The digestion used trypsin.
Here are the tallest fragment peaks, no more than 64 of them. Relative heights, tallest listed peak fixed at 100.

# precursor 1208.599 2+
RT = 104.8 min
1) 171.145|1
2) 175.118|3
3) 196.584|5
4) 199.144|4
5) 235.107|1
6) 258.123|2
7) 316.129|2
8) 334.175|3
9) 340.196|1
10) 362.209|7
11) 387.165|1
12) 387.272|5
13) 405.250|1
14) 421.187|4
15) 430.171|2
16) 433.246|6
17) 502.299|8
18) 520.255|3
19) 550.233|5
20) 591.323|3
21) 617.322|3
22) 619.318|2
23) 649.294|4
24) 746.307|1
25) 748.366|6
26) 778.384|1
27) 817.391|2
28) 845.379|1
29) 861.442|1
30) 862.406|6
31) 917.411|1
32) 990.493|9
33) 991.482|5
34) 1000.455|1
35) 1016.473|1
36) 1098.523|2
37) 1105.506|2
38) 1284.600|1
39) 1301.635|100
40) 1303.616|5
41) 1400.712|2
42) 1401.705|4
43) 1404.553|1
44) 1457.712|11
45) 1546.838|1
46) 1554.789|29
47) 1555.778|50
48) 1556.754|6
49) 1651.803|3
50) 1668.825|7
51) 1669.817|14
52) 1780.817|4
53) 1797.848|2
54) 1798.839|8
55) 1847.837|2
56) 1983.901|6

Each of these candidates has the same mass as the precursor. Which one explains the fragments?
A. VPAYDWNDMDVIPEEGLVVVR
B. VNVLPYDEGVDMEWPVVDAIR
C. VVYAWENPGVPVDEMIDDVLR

Option: C; peptide: VVYAWENPGVPVDEMIDDVLR.

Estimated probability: 0.99
Fragment annotation:
| m/z | ion |
|---|---|
| 1301.64 | y11 |
| 1554.79 | y14 |
| 1669.82 | y15 isotope |
| 1457.71 | y13 |
| 990.49 | y8 |
| 502.30 | y4 |
| 1668.83 | y15 |
| 362.21 | b3 |
| 433.25 | b4 |
| 748.37 | b6 |
| 862.41 | b7 |
| 387.27 | y3 |
| 1780.82 | y16-NH3 |
| 199.14 | b2 |
| 421.19 | int YAW |
| 1401.71 | y12 isotope |
| 617.32 | y5 |
| 334.18 | int VYA |
| 1651.80 | y15-NH3 |
| 520.26 | int VYAW |
| 175.12 | y1 |
| 591.32 | a5 |
| 1400.71 | y12 |
| 1105.51 | y9 |
| 316.13 | int WE |
| 619.32 | b5 |
| 430.17 | int WEN |
| 1797.85 | y16 |
| 258.12 | int AW |
| 1098.52 | b10-NH3 |
| 405.25 | a4 |
| 861.44 | y7 |
| 1284.60 | y11-NH3 |
| 235.11 | int YA |
| 1016.47 | b9 |
| 845.38 | b7-NH3 |
| 387.17 | int AWE |